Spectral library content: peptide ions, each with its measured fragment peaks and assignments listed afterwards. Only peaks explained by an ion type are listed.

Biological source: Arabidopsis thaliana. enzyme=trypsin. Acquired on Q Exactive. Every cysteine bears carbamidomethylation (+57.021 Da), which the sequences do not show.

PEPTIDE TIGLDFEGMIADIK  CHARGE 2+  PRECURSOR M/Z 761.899
-----
x=120.08, rel=9, annotation=Imm-F;
x=129.10, rel=5, annotation=y1-18;
x=130.09, rel=3, annotation=y1-17;
x=143.12, rel=10, annotation=internal IG-28;
x=147.11, rel=7, annotation=y1;
x=171.11, rel=5, annotation=internal IG;
x=187.15, rel=100, annotation=a2;
x=215.14, rel=22, annotation=b2;
x=235.11, rel=3, annotation=internal DF-28;
x=254.15, rel=3, annotation=b3-18;
x=260.20, rel=13, annotation=y2;
x=263.10, rel=2, annotation=internal DF;
x=272.16, rel=25, annotation=b3;
x=277.12, rel=2, annotation=internal FE;
x=286.14, rel=6, annotation=internal GLD;
x=300.16, rel=3, annotation=internal IAD;
x=302.15, rel=2, annotation=internal GMI;
x=318.11, rel=2, annotation=internal EGM;
x=334.14, rel=2, annotation=internal FEG;
x=357.25, rel=3, annotation=a4;
x=375.23, rel=6, annotation=y3;
x=385.25, rel=2, annotation=b4;
x=399.23, rel=2, annotation=internal IGLD;
x=431.20, rel=2, annotation=internal EGMI;
x=446.26, rel=13, annotation=y4;
x=449.17, rel=3, annotation=internal DFEG;
x=482.27, rel=2, annotation=b5-18;
x=559.35, rel=8, annotation=y5;
x=690.39, rel=3, annotation=y6;
x=747.41, rel=18, annotation=y7;
x=858.45, rel=2, annotation=y8-18;
x=876.46, rel=11, annotation=y8;
x=1023.52, rel=12, annotation=y9;
x=1138.55, rel=16, annotation=y10;
x=1251.64, rel=3, annotation=y11;
x=1308.66, rel=22, annotation=y12
-----
Estimated probability: 0.99